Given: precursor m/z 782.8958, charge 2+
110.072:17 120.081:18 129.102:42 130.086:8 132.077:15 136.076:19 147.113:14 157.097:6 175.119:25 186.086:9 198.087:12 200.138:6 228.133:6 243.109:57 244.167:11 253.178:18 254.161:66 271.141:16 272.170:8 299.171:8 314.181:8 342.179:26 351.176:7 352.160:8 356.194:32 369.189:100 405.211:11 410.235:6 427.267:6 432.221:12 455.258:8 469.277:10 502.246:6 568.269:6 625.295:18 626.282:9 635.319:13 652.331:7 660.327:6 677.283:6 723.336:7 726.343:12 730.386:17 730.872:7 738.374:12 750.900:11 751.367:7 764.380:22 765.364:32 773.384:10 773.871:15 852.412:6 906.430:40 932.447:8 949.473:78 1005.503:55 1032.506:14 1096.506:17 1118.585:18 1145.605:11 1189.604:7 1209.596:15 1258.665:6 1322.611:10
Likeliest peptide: [Carbamidomethyl]-GQILM[Oxidation]PNIGYGSNK, 70%
Observed mass: 1563.777 Da
Fragment annotation: y1-H2O (129.10), y1-NH3 (130.09), immonium Y (136.08), y1 (147.11), b2 (243.11), b3 (356.19), y4 (405.21), b4 (469.28), y5 (568.27), y6 (625.30), y7 (738.37), p-CH4SO++ (750.90), y8 (852.41), y9-NH3 (932.45), y9 (949.47), y10-CH4SO (1032.51), y10 (1096.51), y11 (1209.60)

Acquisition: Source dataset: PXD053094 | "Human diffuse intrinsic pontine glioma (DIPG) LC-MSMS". The sample under study is from Homo sapiens. Sample conditions: material: anti-Flag immunoprecipitate from whole-cell lysate; extract: Flag affinity pull-down, SDS-PAGE gel bands. Protease for the digest: trypsin. Fragmentation was carried out by HCD, with Q Exactive HF as the instrument.